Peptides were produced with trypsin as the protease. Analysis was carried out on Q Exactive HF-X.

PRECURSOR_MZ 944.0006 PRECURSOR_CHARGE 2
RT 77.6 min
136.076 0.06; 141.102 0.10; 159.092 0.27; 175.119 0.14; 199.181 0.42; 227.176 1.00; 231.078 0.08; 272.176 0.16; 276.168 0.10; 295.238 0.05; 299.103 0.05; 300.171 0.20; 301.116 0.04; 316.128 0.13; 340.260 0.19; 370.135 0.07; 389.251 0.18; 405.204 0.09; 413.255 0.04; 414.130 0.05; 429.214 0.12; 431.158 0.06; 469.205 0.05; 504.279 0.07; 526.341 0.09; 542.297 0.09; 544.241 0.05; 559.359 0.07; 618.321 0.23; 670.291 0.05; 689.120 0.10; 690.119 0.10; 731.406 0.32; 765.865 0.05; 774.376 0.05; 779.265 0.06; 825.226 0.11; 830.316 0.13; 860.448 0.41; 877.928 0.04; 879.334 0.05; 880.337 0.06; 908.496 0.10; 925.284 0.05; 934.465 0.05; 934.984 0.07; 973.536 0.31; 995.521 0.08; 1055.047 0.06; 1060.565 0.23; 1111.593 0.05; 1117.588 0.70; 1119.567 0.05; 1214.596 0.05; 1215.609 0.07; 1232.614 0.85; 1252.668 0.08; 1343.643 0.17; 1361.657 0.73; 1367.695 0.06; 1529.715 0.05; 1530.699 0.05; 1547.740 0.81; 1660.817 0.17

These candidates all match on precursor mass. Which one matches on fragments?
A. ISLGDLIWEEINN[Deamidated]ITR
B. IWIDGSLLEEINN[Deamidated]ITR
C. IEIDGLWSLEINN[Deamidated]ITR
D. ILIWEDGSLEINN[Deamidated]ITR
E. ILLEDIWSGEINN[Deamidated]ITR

ILIWEDGSLEINN[Deamidated]ITR (D). b and y ion matches: 7 for A, 9 for B, 9 for C, 18 for D and 12 for E.

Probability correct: 98%
Peak identities: Imm-W (159.09); y1 (175.12); a2 (199.18); b2 (227.18); int IW-CO (272.18); y2 (276.17); int IW (300.17); int WE (316.13); b3 (340.26); y3 (389.25); int LIW (413.26); int IWE (429.21); int WED (431.16); y4 (504.28); b4 (526.34); int LIWE (542.30); int IWED (544.24); y5 (618.32); y6 (731.41); y13-NH3++ (765.87); y13++ (774.38); y7 (860.45); y8 (973.54); y9 (1060.57); y10 (1117.59); y11-H2O (1214.60); y11-H2O M+1 (1215.61); y11 (1232.61); y12-H2O (1343.64); y12 (1361.66); y13-H2O (1529.72); y13-NH3 (1530.70); y13 (1547.74); y14 (1660.82)